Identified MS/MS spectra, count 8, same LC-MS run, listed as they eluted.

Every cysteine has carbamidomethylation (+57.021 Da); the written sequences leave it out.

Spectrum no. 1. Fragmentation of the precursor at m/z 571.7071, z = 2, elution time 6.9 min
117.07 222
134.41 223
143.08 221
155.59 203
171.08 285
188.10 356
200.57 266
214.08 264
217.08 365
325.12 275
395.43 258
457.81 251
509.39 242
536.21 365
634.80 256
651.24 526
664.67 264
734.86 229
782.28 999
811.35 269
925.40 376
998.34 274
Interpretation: GSSEMDCNDK
Estimated confidence: 0.90
Close rivals: n/a
Elemental formula: C41H67N13O21S2 | Error: -1.7 ppm | Matched intensity: 38% | Protein's organism: Salmo salar
Fragment assignments:
117.07 → a2
214.08 → b3-H2O
536.21 → y4
651.24 → y5
782.28 → y6
998.34 → y8

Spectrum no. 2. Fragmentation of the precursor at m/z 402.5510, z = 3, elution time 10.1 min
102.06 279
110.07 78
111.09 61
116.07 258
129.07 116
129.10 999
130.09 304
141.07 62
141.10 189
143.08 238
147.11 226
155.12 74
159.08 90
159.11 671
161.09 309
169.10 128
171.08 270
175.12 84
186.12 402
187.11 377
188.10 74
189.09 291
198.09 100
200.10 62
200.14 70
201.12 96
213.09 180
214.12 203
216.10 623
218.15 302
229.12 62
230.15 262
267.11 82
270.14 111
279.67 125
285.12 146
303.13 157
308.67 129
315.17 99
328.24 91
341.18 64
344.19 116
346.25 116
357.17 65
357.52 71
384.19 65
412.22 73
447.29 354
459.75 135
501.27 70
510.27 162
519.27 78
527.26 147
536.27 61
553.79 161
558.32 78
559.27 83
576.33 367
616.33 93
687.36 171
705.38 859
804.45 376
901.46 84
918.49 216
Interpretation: VSTNVEETKAK
Estimated confidence: 0.99
Close rivals: n/a
Elemental formula: C50H88N14O20 | Error: +1.0 ppm | Matched intensity: 81% | Protein's organism: Salmo salar
Fragment assignments:
102.06 → imm E
129.10 → y1-H2O
130.09 → y1-NH3
147.11 → y1
159.11 → a2
161.09 → int ST-CO
169.10 → b2-H2O
171.08 → int ST-H2O
186.12 → int NV-CO
187.11 → b2
188.10 → int TN-CO
189.09 → int ST
198.09 → int TN-H2O
200.14 → y2-H2O
201.12 → y2-NH3
214.12 → int NV
216.10 → int TN
218.15 → y2
229.12 → int VE
230.15 → int TK
270.14 → b3-H2O
279.67 → y5-H2O++
285.12 → int STN-H2O
303.13 → int STN
315.17 → int TNV
328.24 → y3-H2O
344.19 → y6-H2O++
346.25 → y3
384.19 → b4-H2O
447.29 → y4
459.75 → y8++
501.27 → b5
510.27 → y9++
553.79 → y10++
558.32 → y5-H2O
576.33 → y5
687.36 → y6-H2O
705.38 → y6
804.45 → y7
901.46 → y8-NH3
918.49 → y8

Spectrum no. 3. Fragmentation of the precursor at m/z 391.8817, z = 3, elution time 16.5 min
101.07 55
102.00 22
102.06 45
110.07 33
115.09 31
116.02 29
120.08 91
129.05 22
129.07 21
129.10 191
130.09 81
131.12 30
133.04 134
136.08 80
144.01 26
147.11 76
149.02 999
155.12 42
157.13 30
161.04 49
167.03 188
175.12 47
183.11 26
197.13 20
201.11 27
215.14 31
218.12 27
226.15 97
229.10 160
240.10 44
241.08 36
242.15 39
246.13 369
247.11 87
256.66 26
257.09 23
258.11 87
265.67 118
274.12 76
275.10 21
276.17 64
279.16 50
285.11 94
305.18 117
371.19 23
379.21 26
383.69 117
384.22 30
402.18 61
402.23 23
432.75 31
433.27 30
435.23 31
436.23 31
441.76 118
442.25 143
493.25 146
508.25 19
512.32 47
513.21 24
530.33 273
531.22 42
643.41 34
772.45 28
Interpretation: CLQEIPKGTK
Estimated confidence: 0.99
Close rivals: n/a
Elemental formula: C50H88N14O16S | Error: +0.8 ppm | Matched intensity: 41%
Fragment assignments:
101.07 → imm Q
102.06 → imm E
129.10 → y1-H2O
130.09 → y1-NH3
133.04 → a1
147.11 → y1
246.13 → a2
256.66 → y5-H2O++
265.67 → y5++
274.12 → b2
305.18 → y3
371.19 → int LQE
384.22 → int PKGT
402.18 → b3
433.27 → y4
435.23 → b7++
441.76 → y8-H2O++
442.25 → y8-NH3++
512.32 → y5-H2O
513.21 → b4-H2O
530.33 → y5
531.22 → b4
643.41 → y6
772.45 → y7

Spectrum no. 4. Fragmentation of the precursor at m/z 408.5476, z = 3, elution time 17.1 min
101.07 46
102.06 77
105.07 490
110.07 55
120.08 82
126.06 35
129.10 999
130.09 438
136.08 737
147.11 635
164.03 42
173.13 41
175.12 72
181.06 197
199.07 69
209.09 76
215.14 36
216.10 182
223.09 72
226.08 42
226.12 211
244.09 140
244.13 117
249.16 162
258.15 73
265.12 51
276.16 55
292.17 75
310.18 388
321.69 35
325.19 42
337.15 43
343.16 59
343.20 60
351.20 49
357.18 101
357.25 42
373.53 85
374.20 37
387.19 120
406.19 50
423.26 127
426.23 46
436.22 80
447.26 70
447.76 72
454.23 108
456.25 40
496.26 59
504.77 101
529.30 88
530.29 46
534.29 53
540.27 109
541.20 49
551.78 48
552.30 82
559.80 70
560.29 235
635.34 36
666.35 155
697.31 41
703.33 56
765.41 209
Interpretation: SQDKVNELYK
Estimated confidence: 0.99
Close rivals: n/a
Elemental formula: C53H86N14O19 | Error: +1.3 ppm | Matched intensity: 64% | Protein's organism: Salmo salar
Fragment assignments:
101.07 → imm Q
102.06 → imm E
129.10 → y1-H2O
130.09 → y1-NH3
136.08 → imm Y
147.11 → y1
199.07 → b2-NH3
216.10 → b2
244.09 → int QD
244.13 → int DK
292.17 → y2-H2O
310.18 → y2
343.16 → int VNE
343.20 → int DKV
357.18 → int NEL
423.26 → y3
447.26 → y7++
447.76 → y7++ M+1
456.25 → int VNEL
496.26 → y8-NH3++
504.77 → y8++
534.29 → y4-H2O
552.30 → y4
559.80 → y9-H2O++
560.29 → y9-NH3++
666.35 → y5
765.41 → y6

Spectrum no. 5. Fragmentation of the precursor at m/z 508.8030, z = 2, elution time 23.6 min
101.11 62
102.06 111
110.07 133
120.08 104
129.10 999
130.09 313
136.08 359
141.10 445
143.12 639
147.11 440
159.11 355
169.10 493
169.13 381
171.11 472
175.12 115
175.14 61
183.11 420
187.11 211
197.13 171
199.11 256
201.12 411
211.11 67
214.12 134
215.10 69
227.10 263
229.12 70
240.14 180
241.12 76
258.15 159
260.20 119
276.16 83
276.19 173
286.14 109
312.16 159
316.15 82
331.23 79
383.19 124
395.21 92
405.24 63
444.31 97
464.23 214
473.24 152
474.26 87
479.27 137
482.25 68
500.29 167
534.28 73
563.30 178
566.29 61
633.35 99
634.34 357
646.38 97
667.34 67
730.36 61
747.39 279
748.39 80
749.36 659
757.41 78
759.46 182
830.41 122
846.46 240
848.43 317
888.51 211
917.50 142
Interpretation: KELSDIALK
Estimated confidence: 0.99
Close rivals: n/a
Elemental formula: C45H81N11O15 | Error: +0.1 ppm | Matched intensity: 25% | Protein's organism: Salmo salar
Fragment assignments:
101.11 → a1
102.06 → imm E
129.10 → y1-H2O
130.09 → y1-NH3
147.11 → y1
240.14 → b2-H2O
241.12 → b2-NH3
258.15 → b2
260.20 → y2
331.23 → y3
444.31 → y4
500.29 → precursor-NH3++
646.38 → y6
757.41 → b7
759.46 → y7
888.51 → y8
Another precursor seems to contribute: APVDAVMTGR (2+), giving b2 169.10, y1 175.12, b4 383.19, y4 464.23, y5 563.30, y6 634.34, y7 749.36, y8 848.43

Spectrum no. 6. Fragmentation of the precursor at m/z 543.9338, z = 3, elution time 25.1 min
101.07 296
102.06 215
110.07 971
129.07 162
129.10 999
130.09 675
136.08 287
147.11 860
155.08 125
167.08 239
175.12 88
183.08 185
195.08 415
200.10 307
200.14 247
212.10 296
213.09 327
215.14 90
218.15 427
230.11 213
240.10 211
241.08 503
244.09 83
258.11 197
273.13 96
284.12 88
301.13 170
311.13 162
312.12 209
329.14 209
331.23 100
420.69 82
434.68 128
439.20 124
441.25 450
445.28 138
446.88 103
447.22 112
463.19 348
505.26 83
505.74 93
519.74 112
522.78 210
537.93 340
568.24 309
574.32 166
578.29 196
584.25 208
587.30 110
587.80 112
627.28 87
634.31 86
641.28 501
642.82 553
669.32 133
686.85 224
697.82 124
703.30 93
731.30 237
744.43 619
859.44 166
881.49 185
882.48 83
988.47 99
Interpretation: QEAQEYHGIENLAK
Estimated confidence: 0.99
Close rivals: n/a
Elemental formula: C70H108N20O25 | Error: +0.1 ppm | Matched intensity: 80% | Protein's organism: Salmo salar
Fragment assignments:
101.07 → a1
102.06 → imm E
110.07 → imm H
129.10 → y1-H2O
130.09 → y1-NH3
136.08 → imm Y
147.11 → y1
200.10 → int AQ
200.14 → y2-H2O
218.15 → y2
230.11 → a2
240.10 → b2-H2O
241.08 → b2-NH3
244.09 → int EN
258.11 → b2
273.13 → int YH-CO
301.13 → int YH
311.13 → b3-H2O
312.12 → b3-NH3
329.14 → b3
331.23 → y3
434.68 → b7-H2O++
439.20 → b4-H2O
441.25 → y8++
445.28 → y4
463.19 → b8-H2O++
519.74 → b9-H2O++
522.78 → y9++
537.93 → precursor-H2O+++
568.24 → b5-H2O
574.32 → y5
578.29 → y10-H2O++
584.25 → b10-H2O++
587.30 → y10++
587.80 → y10++ M+1
641.28 → b11-H2O++
642.82 → y11-NH3++
686.85 → y12++
697.82 → b12-H2O++
731.30 → b6-H2O
744.43 → y7
881.49 → y8

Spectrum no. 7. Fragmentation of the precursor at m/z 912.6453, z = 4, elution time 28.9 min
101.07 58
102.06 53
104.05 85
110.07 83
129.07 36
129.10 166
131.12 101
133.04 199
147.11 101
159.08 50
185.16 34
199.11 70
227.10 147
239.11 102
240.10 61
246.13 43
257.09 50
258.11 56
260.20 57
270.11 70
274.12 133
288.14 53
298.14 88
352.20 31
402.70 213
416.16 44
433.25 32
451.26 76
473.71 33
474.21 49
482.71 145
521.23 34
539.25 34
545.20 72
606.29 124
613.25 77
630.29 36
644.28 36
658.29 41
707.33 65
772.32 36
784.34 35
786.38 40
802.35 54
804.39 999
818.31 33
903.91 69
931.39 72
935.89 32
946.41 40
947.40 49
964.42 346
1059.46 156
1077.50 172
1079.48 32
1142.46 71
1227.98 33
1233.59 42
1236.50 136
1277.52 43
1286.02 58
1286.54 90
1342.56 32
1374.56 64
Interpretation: GTEQEKEEQPEAGGCTHASEQMGVLCPTGCELK
Estimated confidence: 0.90
Close rivals: n/a
Elemental formula: C146H235N43O58S4 | Error: -3.4 ppm | Matched intensity: 85% | Protein's organism: Salmo salar
Fragment assignments:
101.07 → imm Q
102.06 → imm E
104.05 → imm M
110.07 → imm H
129.07 → int AG
129.10 → y1-H2O
133.04 → imm C(cam)
147.11 → y1
159.08 → b2
199.11 → int PT
227.10 → int PE
239.11 → int TH
240.10 → int EQ-H2O
246.13 → int LC-CO
258.11 → int EQ
260.20 → y2
270.11 → b3-H2O
274.12 → int LC
288.14 → int MGV
298.14 → int PEA
402.70 → y7++
416.16 → int CPTG
473.71 → y8-H2O++
474.21 → y8-NH3++
482.71 → y8++
521.23 → b9-H2O++
539.25 → y9++
606.29 → y5
658.29 → int PTGCEL
707.33 → y6
784.34 → b7-H2O
786.38 → y7-H2O
802.35 → b7
804.39 → y7
931.39 → b8
946.41 → y8-H2O
947.40 → y8-NH3
964.42 → y8
1059.46 → b9
1077.50 → y9
1142.46 → b21++
1227.98 → b23-NH3++
1233.59 → y11
1236.50 → b23++
1277.52 → b24-NH3++
1286.02 → b24++
1286.54 → y24-NH3++

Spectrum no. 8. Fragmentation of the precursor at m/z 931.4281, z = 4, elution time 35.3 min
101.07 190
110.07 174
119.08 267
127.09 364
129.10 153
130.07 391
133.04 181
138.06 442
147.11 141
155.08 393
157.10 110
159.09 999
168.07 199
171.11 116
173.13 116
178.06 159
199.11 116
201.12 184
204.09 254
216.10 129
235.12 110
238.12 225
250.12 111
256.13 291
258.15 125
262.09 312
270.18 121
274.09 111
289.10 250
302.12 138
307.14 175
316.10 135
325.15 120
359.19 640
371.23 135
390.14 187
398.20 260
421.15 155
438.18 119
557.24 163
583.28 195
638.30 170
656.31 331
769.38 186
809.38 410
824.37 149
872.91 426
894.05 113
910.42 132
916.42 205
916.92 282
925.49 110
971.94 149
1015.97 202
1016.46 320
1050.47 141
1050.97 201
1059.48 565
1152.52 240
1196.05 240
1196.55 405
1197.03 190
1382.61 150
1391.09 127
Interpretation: GPTSMTVLGVTCQSWSAQSPHQHTSFTPESHPDK
Estimated confidence: 0.90
Close rivals: n/a
Elemental formula: C159H240N46O54S2 | Error: -1.5 ppm | Matched intensity: 74% | Protein's organism: Salmo salar
Fragment assignments:
101.07 → imm Q
110.07 → imm H
127.09 → a2
129.10 → y1-H2O
133.04 → imm C(cam)
147.11 → y1
155.08 → b2
157.10 → int GV
159.09 → imm W
171.11 → int LG
173.13 → int TV-CO
199.11 → int PT
201.12 → int TV
216.10 → int QS
235.12 → int PH
238.12 → b3-H2O
256.13 → b3
258.15 → int GVT
262.09 → int TC
270.18 → int VLG
289.10 → int CQ
325.15 → b4-H2O
359.19 → y3
371.23 → int TVLG
390.14 → int TCQ
557.24 → b6-H2O
583.28 → y5
656.31 → b7-H2O
809.38 → y7
824.37 → y14++
872.91 → y15++
910.42 → y8
916.42 → y16++
916.92 → y16++ M+1
925.49 → b10-H2O
971.94 → y17-NH3++
1015.97 → y18++
1016.46 → y18++ M+1
1050.47 → y19-H2O++
1050.97 → y19-NH3++
1059.48 → y19++
1152.52 → y20++
1196.05 → y21++
1196.55 → y21++ M+1

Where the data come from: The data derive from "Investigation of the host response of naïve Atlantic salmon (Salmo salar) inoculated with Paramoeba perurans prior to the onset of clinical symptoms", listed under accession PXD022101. organism=Salmo salar. Serum diluted in Tris/SDS buffer, reduced with DTT, FASP clean-up, iodoacetamide alkylation, trypsin digestion, C18 StageTip desalting; 60 min C18 nanoLC gradient, Q Exactive data-dependent top-12 HCD, label-free. Experimental condition: material: blood serum. Enzymatic digestion was performed using trypsin. Spectra from Q Exactive, fragmentation method HCD.